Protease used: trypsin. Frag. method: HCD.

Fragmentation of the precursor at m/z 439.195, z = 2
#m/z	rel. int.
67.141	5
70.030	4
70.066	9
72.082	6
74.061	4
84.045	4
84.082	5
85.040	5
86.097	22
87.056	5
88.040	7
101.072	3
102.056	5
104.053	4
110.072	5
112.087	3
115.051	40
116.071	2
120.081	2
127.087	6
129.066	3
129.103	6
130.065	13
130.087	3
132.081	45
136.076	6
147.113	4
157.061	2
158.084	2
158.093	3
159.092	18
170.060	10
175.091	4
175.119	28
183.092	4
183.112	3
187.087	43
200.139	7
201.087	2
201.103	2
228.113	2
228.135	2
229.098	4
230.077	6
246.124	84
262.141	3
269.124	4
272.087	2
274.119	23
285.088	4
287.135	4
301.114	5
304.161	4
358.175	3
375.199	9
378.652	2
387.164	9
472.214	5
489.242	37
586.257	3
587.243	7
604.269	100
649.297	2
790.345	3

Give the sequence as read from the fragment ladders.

The precursor at m/z 439.195 with charge 2+ has a neutral mass of 876.375 Da.

Starting from water plus a proton (19.018), the y series reads from the C-terminus:
y1 175.119: +156.101 = R
y2 304.161: +129.042 = E
y3 375.199: +71.038 = A
y4 489.242: +114.043 = N
y5 604.269: +115.027 = D
y6 790.345: +186.076 = W
Subtracting the last y ion from MH+: 87.04 = S

matched_peptide = SWDNAER; calculated_mass = 876.373 Da.

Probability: 0.99
Fragment ions: 84.045 E-H2O immonium, 87.056 N immonium, 88.040 D immonium, 102.056 E immonium, 112.087 R-NH3 immonium, 158.093 y1-NH3, 159.092 W immonium, 175.119 y1, 201.087 int(AE), 230.077 int(DN), 246.124 a2, 274.119 b2, 287.135 y2-NH3, 301.114 int(DNA), 304.161 y2, 358.175 y3-NH3, 375.199 y3, 387.164 y6-NH3++, 472.214 y4-NH3, 489.242 y4, 586.257 y5-H2O, 587.243 y5-NH3, 604.269 y5, 790.345 y6